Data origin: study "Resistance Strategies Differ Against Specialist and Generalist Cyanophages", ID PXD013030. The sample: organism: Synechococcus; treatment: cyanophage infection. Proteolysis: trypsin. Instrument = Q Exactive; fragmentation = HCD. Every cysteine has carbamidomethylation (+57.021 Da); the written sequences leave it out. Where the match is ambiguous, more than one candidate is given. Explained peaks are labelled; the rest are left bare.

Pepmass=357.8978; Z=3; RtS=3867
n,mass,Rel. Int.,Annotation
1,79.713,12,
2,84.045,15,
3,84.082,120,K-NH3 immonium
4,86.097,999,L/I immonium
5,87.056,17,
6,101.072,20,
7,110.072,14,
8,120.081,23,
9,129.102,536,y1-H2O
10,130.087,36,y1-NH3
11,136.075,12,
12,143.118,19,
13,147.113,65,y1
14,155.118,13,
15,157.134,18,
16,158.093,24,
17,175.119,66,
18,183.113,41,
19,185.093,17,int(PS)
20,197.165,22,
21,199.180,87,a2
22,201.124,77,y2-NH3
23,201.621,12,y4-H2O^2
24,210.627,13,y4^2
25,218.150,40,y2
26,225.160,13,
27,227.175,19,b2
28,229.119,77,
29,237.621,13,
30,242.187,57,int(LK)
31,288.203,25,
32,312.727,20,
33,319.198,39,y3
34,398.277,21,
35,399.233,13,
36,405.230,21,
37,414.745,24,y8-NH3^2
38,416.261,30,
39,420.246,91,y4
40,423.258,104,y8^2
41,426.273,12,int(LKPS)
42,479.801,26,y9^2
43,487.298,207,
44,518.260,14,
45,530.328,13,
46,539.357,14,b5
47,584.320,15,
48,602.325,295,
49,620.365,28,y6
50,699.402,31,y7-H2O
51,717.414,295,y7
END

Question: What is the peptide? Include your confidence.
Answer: LLKPSITTAK - near certain

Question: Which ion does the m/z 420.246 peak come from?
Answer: That's y4 at m/z 420.246, in other words the last 4 residues (TTAK), charge 1+.

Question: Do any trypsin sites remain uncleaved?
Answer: No, none.

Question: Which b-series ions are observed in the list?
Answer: b2 and b5.

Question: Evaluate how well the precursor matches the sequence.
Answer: The computed m/z is 357.8973; the error is therefore +1.5 ppm.